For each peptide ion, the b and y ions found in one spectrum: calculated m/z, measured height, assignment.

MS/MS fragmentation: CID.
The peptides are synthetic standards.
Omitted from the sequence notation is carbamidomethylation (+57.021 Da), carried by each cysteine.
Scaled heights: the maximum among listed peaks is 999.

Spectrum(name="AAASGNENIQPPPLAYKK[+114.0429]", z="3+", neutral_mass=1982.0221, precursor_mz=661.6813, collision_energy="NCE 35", mass=[514.3004, 956.4432, 885.4626, 920.9813, 1027.5935, 465.7740, 841.9467, 930.5407, 833.4880, 578.3297, 715.3005, 828.3846, 417.2476, 552.3140, 623.3511, 756.4145, 261.1557, 389.2507, 601.2576, 634.8717, 691.8932, 813.4359, 861.9441], h=[999, 270, 120, 120, 80, 60, 60, 50, 40, 30, 30, 30, 20, 20, 20, 20, 10, 10, 10, 10, 10, 10, 10], ion=["y8++", "b10", "y15++", "y16++", "y8", "y7++", "y14++", "y7", "y6", "y9++", "b8", "b9", "y6++", "y3", "y4", "y12++", "y1", "y2", "b7", "y10++", "y11++", "y13++", "b17++"])

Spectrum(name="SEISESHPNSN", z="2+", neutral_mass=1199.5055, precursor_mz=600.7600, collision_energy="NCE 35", mass=[871.3541, 492.7227, 984.4381, 655.2794, 217.0819, 770.3315, 557.2440, 330.1660, 431.1885, 546.2406, 436.1807, 568.2474, 392.6646, 534.7333, 784.3220, 417.1980, 981.4272, 633.2726, 1068.4592], h=[999, 511, 452, 404, 321, 309, 190, 178, 131, 131, 119, 107, 95, 95, 83, 71, 48, 36, 36], ion=["y8", "y9++", "y9", "y6", "b2", "b7", "y10++", "b3", "y4", "b5", "y8++", "y5", "y7++", "b10++", "y7", "b4", "b9", "b6", "b10"])

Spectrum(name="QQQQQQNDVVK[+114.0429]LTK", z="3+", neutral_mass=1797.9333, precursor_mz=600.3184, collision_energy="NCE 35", mass=[702.4509, 579.8275, 771.9153, 515.7982, 801.5193, 643.8568, 707.8860, 916.5462, 361.2445, 603.3824, 1030.5891, 248.1605, 257.1244, 401.2633, 385.1830, 351.7291, 458.7767, 513.2416, 641.3002, 998.4286, 769.3588, 826.9212, 1196.5654, 776.3973, 1097.4971, 302.1949, 719.8553, 835.9446, 883.4017, 1158.6477], h=[999, 420, 370, 330, 320, 280, 270, 210, 200, 180, 180, 170, 160, 150, 140, 130, 110, 90, 80, 80, 70, 60, 40, 30, 30, 20, 20, 20, 20, 20], ion=["y5", "y9++", "y12++", "y8++", "y6", "y10++", "y11++", "y7", "y3", "y4", "y8", "y2", "b2", "y6++", "b3", "y5++", "y7++", "b4", "b5", "b8", "b6", "b13++", "b10", "b12++", "b9", "y4++", "b11++", "y13++", "b7", "y9"])

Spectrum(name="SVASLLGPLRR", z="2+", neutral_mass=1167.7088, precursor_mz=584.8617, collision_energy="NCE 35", mass=[994.6044, 491.8115, 598.3784, 456.2929, 541.3569, 711.4624, 175.1190, 412.7769, 187.1077, 458.2609, 258.1448, 345.1768, 356.2348, 571.3450, 299.6928, 824.5465, 982.6156, 497.8058, 911.5785, 628.3665, 444.3041, 331.2201, 725.4192, 838.5033], h=[999, 539, 529, 390, 350, 340, 310, 200, 190, 150, 130, 120, 100, 90, 80, 70, 70, 60, 60, 50, 40, 30, 10, 10], ion=["b10", "y9++", "y5", "y8++", "y4", "y6", "y1", "y7++", "b2", "b5", "b3", "b4", "y6++", "b6", "y5++", "y7", "y9", "b10++", "y8", "b7", "y3", "y2", "b8", "b9"])

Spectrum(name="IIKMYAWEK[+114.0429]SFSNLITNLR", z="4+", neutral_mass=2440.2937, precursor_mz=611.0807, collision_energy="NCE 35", mass=[503.2936, 913.4689, 647.0097, 856.9269, 504.5954, 616.3777, 739.0491, 799.9054, 571.6204, 598.3162, 308.6925, 402.2459, 680.6923, 703.8912, 453.7489, 518.2703, 768.4125, 720.4113, 539.3062, 574.6371, 582.8222, 639.3392, 729.4617, 756.3894, 906.4906, 227.1754, 252.1505, 649.3742, 682.8552, 288.2030, 486.3109, 533.6060, 776.7438, 861.4521, 970.0109, 1035.5332, 243.6591, 355.2704, 360.7093, 365.2345, 422.2560, 512.6107, 696.3508, 843.5047], h=[999, 440, 350, 270, 200, 200, 120, 100, 90, 80, 70, 70, 70, 70, 60, 60, 60, 50, 40, 40, 40, 40, 40, 40, 40, 30, 30, 30, 30, 20, 20, 20, 20, 20, 20, 20, 10, 10, 10, 10, 10, 10, 10, 10], ion=["y4", "b14++", "b15+++", "b13++", "b11+++", "y5", "y17+++", "b12++", "b13+++", "y14+++", "y5++", "y3", "b16+++", "y11++", "b7++", "b8++", "y12++", "b6", "y9++", "y13+++", "y10++", "b9++", "y6", "b11++", "b7", "b2", "y4++", "b5", "b10++", "y2", "b4", "b12+++", "y18+++", "y13++", "b15++", "b8", "b4++", "b3", "b6++", "y6++", "y7++", "y12+++", "y16+++", "y7"])

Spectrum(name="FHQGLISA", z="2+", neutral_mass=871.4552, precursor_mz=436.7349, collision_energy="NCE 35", mass=[696.3828, 392.2110, 177.0870, 583.2987, 290.1711, 783.4148, 285.1346, 413.1932, 588.3351, 348.6950], h=[999, 569, 519, 220, 120, 80, 60, 50, 50, 40], ion=["b6", "b7++", "y2", "b5", "y3", "b7", "b2", "b3", "y6", "b6++"])

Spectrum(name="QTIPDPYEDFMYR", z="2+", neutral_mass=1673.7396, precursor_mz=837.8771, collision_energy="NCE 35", mass=[666.7819, 1332.5565, 1120.4768, 723.3239, 343.1976, 560.7421, 731.3181, 860.3607, 555.2773, 616.2912, 1235.5038, 1445.6406, 338.1823, 469.2228, 815.3934, 944.4360, 1059.4629, 1023.4241], h=[999, 659, 330, 140, 70, 60, 60, 60, 40, 40, 30, 30, 20, 20, 20, 20, 20, 10], ion=["y10++", "y10", "y8", "y11++", "b3", "y8++", "y5", "y6", "b5", "y4", "y9", "y11", "y2", "y3", "b7", "b8", "b9", "y7"])

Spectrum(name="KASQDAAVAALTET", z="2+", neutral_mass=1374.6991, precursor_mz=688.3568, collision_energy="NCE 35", mass=[628.8277, 771.3995, 1026.5579, 913.4738, 605.3141, 842.4366, 1127.6055, 564.3064, 513.7825, 534.2770, 672.3311, 350.1558, 463.2399, 601.2940, 704.3825, 457.2405, 249.1081, 415.2299, 775.4196, 530.2569], h=[999, 999, 999, 708, 624, 624, 416, 375, 333, 291, 291, 250, 250, 208, 166, 125, 83, 83, 83, 42], ion=["b13++", "b8", "b11", "b10", "y6", "b9", "b12", "b12++", "b11++", "y5", "b7", "y3", "y4", "b6", "y7", "b10++", "y2", "b4", "y8", "b5"])

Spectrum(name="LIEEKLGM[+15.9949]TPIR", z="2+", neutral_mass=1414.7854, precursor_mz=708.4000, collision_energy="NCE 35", mass=[690.3604, 803.4444, 595.3159, 726.4396, 931.5394, 530.7946, 486.3035, 1060.5819, 385.2558, 485.2606, 1189.6245, 613.3555, 651.8579, 633.3389, 466.2733, 930.4965, 1031.5442, 227.1754, 356.2180, 783.4611, 1241.6810], h=[999, 679, 350, 310, 260, 180, 150, 140, 130, 130, 130, 120, 100, 90, 80, 70, 70, 60, 60, 60, 50], ion=["y6", "y7", "y10++", "b6", "y8", "y9++", "y4", "y9", "y3", "b4", "y10", "b5", "y11++", "y5", "y8++", "b8", "b9", "b2", "b3", "b7", "b11"])

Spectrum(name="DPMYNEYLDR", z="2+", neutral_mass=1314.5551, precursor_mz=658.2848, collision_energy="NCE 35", mass=[809.3788, 972.4421, 600.7713, 566.2933, 344.1275, 507.1908, 552.2449, 695.3359, 1103.4827, 621.2337, 750.2763, 403.2299, 913.3397, 290.1459, 1026.4237, 1141.4507, 213.0870, 486.7247], h=[999, 749, 300, 270, 240, 240, 210, 210, 170, 120, 120, 110, 80, 70, 70, 50, 30, 20], ion=["y6", "y7", "y9++", "y4", "b3", "b4", "y8++", "y5", "y8", "b5", "b6", "y3", "b7", "y2", "b8", "b9", "b2", "y7++"])

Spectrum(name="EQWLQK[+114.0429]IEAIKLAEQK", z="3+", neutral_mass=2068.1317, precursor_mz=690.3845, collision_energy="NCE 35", mass=[756.9409, 906.5225, 813.4828, 571.8426, 515.3006, 588.3351, 275.1714, 897.9911, 258.1085, 450.7793, 716.4301, 475.2511, 692.9116, 1029.5939, 900.5513, 962.0204, 829.5142, 358.7187, 404.2140, 415.2607, 833.4698, 557.2719, 927.4683, 444.1878, 585.3011, 620.8196, 677.3617, 970.5518, 741.4092, 1142.6780, 1353.7162], h=[999, 659, 589, 230, 190, 170, 160, 160, 150, 130, 120, 80, 80, 80, 70, 70, 50, 40, 40, 40, 40, 30, 30, 20, 20, 20, 20, 20, 10, 10, 10], ion=["y12++", "y14++", "y13++", "y10++", "y9++", "y5", "y2", "b14++", "b2", "y8++", "y6", "y4", "y11++", "y9", "y8", "b15++", "y7", "y6++", "y3", "y7++", "b13++", "b4", "b6", "b3", "b8++", "b9++", "b10++", "y15++", "b11++", "y10", "b10"])